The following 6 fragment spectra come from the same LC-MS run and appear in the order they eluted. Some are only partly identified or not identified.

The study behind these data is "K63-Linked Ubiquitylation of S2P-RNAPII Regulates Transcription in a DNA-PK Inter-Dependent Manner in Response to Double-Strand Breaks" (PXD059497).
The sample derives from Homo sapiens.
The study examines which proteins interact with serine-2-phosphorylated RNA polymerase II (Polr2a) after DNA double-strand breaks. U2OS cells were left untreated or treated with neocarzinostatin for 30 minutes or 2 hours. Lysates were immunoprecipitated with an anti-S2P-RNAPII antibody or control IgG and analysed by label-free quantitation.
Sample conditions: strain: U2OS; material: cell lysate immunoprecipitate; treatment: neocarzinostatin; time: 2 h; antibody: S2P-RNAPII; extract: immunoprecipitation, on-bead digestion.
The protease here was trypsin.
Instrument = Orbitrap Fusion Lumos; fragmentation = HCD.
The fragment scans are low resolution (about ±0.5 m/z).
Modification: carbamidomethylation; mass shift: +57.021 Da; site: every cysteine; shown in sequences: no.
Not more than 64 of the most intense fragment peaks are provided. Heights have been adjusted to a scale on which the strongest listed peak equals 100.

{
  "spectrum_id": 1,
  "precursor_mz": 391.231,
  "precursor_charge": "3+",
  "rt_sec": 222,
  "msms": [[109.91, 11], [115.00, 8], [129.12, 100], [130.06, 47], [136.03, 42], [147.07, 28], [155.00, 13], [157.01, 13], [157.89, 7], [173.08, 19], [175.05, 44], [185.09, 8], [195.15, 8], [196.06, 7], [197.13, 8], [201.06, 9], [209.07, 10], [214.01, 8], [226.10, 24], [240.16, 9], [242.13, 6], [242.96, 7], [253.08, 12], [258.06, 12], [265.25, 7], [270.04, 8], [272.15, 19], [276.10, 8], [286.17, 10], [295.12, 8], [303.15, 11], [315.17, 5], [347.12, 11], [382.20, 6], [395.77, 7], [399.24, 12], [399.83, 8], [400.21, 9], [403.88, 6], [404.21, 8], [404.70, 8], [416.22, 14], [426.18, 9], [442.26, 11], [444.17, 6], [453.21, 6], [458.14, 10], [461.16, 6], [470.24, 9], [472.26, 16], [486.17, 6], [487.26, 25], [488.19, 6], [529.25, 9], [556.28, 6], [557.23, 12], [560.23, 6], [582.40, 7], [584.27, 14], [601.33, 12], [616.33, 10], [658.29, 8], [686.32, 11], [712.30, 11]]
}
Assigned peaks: 129.12: y(1)-H2O, 136.03: b(2)^2, 147.07: y(1), 242.13: a(2), 276.10: y(2), 295.12: y(5)^2, 347.12: y(3), 382.20: b(3)-NH3, 399.24: b(3), 404.21: b(7)-H2O^2, 442.26: y(4)-H2O or a(4), 453.21: b(4)-NH3, 470.24: b(4), 584.27: b(5), 712.30: b(6)
What it could be:
1. IREANKLAEK: highly likely
2. KAASGEGKPKAK: less likely
The evidence is split between these peptides.

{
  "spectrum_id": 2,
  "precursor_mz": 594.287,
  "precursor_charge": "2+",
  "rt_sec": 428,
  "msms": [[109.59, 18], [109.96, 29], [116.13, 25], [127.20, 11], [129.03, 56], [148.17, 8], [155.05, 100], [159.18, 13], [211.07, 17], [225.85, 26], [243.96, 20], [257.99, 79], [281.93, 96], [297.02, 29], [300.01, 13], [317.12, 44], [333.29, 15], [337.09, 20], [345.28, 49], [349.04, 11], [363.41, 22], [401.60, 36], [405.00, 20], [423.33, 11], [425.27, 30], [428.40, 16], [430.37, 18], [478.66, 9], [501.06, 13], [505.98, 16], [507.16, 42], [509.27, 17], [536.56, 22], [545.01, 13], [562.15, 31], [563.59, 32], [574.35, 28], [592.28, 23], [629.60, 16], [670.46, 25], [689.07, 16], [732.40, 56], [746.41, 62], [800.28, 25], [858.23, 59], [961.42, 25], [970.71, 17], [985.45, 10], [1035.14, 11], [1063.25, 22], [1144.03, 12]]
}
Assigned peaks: none made
What it could be: no reliable match

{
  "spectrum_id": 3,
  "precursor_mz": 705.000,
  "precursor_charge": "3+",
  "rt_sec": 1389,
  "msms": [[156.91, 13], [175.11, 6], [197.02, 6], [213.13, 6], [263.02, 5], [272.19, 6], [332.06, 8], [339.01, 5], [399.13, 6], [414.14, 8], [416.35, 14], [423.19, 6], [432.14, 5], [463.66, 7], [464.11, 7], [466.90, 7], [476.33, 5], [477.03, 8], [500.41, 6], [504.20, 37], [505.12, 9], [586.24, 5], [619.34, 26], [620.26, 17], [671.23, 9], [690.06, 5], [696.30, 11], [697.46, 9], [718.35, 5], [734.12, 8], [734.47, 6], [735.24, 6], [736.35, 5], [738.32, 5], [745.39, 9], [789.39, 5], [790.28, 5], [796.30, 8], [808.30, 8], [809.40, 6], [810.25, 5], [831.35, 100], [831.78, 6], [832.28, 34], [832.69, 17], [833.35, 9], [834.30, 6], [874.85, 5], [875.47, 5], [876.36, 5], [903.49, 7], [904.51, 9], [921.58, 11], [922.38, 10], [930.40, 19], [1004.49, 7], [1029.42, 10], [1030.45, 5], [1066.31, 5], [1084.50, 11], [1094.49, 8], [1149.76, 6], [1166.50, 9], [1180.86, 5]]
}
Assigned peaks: 175.11: y(1), 272.19: y(2)-NH3, 416.35: y(7)^2, 504.20: y(4), 505.12: y(4)+i, 619.34: y(5), 808.30: b(7), 831.35: y(7), 930.40: y(8), 1029.42: y(9), 1030.45: y(9)+i, 1084.50: b(9), 1166.50: b(10)-NH3
What it could be:
1. QKGYSDEIYVVPDDSQNR: almost certain

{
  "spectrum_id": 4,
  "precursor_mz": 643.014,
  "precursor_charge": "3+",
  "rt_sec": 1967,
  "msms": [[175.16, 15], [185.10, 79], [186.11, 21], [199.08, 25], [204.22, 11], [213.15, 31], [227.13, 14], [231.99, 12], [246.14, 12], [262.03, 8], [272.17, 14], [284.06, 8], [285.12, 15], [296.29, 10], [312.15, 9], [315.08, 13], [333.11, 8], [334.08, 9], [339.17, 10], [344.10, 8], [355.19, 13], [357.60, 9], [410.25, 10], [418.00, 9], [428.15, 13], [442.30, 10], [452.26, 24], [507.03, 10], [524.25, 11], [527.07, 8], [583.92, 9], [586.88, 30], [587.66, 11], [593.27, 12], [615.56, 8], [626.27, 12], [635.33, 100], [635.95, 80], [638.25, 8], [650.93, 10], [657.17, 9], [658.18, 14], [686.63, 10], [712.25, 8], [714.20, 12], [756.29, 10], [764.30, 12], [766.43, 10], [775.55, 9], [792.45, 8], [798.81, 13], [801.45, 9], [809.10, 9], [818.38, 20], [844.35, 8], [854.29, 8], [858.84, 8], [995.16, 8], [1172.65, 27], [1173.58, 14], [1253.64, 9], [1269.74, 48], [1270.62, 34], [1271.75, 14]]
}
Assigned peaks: 175.16: y(1), 185.10: a(2), 213.15: b(2), 246.14: y(2), 586.88: y(10)^2, 635.33: y(11)^2, 818.38: y(7), 1172.65: y(10), 1173.58: y(10)+i, 1253.64: b(13), 1269.74: y(11), 1270.62: y(11)+i
What it could be:
1. VLTSGSLPPEKSGEIWAR: highly likely

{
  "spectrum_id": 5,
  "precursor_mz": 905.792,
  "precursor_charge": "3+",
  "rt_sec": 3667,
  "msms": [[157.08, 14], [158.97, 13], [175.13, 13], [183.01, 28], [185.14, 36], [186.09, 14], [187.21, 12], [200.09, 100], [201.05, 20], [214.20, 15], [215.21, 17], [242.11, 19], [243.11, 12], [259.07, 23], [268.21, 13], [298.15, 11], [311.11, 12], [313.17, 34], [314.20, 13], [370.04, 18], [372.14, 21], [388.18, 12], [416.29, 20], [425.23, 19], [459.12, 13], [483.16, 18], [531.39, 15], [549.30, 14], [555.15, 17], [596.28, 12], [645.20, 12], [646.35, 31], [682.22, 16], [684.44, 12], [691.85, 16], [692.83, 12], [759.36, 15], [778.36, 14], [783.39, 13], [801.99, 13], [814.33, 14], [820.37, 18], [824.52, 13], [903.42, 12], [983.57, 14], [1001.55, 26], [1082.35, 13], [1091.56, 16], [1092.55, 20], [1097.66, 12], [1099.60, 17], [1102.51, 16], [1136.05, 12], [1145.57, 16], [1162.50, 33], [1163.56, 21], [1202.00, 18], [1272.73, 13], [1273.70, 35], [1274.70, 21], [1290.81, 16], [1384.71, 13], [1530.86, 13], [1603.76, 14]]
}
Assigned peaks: 157.08: y(1)-H2O or b(3)^2, 175.13: y(1), 183.01: b(2)-NH3, 200.09: b(2), 313.17: b(3), 416.29: y(3)-H2O, 682.22: y(18)^3, 783.39: b(7)-H2O, 801.99: y(14)^2 or y(21)^3, 820.37: y(6), 1091.56: y(9), 1145.57: y(10)-NH3, 1162.50: y(10), 1163.56: y(10)+i, 1202.00: y(21)^2, 1273.70: y(11)-NH3, 1274.70: y(11)-NH3+i, 1290.81: y(11)
What it could be:
1. AQITEEEAKLLAQKAAEAEQEMQR: highly likely

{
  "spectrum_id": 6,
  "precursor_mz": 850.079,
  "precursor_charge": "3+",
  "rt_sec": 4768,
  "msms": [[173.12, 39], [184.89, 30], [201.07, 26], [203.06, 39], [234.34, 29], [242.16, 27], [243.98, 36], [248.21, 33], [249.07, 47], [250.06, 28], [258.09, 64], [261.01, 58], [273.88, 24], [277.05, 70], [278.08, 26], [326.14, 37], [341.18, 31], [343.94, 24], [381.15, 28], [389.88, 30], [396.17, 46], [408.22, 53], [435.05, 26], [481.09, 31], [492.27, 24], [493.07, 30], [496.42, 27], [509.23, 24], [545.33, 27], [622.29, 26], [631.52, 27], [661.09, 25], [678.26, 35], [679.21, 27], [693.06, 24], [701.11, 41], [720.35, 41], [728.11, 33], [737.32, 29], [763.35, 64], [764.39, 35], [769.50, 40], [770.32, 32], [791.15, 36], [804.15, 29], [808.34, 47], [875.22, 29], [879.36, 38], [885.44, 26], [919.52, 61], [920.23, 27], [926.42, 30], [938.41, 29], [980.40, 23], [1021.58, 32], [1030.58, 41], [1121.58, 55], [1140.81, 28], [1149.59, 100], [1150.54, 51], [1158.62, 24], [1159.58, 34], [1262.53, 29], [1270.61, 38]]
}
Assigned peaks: 234.34: y(2), 381.15: y(3), 396.17: b(6)^2, 492.27: y(4)-NH3, 509.23: y(4), 622.29: y(5), 678.26: b(5), 769.50: y(6), 879.36: y(14)^2, 919.52: b(7), 1149.59: b(9), 1150.54: b(9)+i, 1158.62: y(9), 1262.53: b(10)
What it could be:
1. RFMENLQTEIQEMEFLQFSK: almost certain